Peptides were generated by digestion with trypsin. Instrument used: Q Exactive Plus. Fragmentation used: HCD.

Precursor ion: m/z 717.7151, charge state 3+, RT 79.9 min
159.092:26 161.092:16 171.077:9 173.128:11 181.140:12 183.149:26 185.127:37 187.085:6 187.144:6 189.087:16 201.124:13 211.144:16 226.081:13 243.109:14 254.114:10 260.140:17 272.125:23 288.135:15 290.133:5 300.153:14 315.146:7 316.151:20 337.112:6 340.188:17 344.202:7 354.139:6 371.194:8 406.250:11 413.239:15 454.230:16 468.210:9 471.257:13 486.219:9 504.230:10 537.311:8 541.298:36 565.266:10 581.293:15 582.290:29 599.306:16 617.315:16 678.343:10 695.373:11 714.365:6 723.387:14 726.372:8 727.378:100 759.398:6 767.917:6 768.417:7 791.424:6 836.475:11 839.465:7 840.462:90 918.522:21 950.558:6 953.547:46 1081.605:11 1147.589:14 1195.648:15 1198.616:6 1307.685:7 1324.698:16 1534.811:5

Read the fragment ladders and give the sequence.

With m/z 717.7151 and charge 3+, the precursor has a neutral mass of 2150.123 Da.

Reading from the C-terminal end, the y series starts at water plus a proton (19.018):
y1 185.127: +166.109 = R(+10.01)
y2 300.153: +115.026 = D
y3 413.239: +113.086 = L/I
y4 541.298: +128.059 = Q
y5 727.378: +186.080 = W
y6 840.462: +113.084 = L/I
y7 953.547: +113.085 = L/I
y8 1081.605: +128.058 = Q
y9 1195.648: +114.043 = N
y10 1324.698: +129.050 = E
How far from the last y ion to MH+? 826.43 = an unresolved gap

Reading the b ions from the N-terminus, with a proton (1.007) as the start:
b2 189.087: +188.080 = a gap that may be G + M, or S + T (this step gives no order)
b3 290.133: +101.046 = T
b5 504.230: +214.097 = a gap that may be D + V (this step gives no order)
b6 617.315: +113.085 = L/I
b7 714.365: +97.050 = P

The complement of y 1324.698 lies 113.08 from b 714.365: L/I

Partial sequence: (188.080 Da)T(214.097 Da)LPLENQLLWQLDR(+10.01). L = Leu or Ile.

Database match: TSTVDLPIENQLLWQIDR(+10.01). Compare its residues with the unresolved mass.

188.080: TS, 188.080 by calculation
214.097: VD, 214.095 by calculation
The peptide's calculated mass is 2150.125 Da.

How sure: 99%
Peak labels:
727.378	y5
840.462	y6
953.547	y7
185.127	y1
541.298	y4
582.290	internal-PIENQ
159.092	immonium W
183.149	internal-LP-CO
272.125	b3-H2O
316.151	internal-TVD
340.188	internal-PIE
599.306	b6-H2O
617.315	b6
161.092	a2
189.087	b2
211.144	internal-LP
1324.698	y10
454.230	internal-PIEN
1195.648	y9
413.239	y3
243.109	internal-NQ
300.153	y2
201.124	internal-TV
173.128	internal-TV-CO
695.373	internal-PIENQL
1081.605	y8
504.230	b5
486.219	b5-H2O
171.077	b2-H2O
371.194	b4-H2O
768.417	y12++ 13C
315.146	internal-WQ
767.917	y12++
714.365	b7
759.398	y12-NH3++
290.133	b3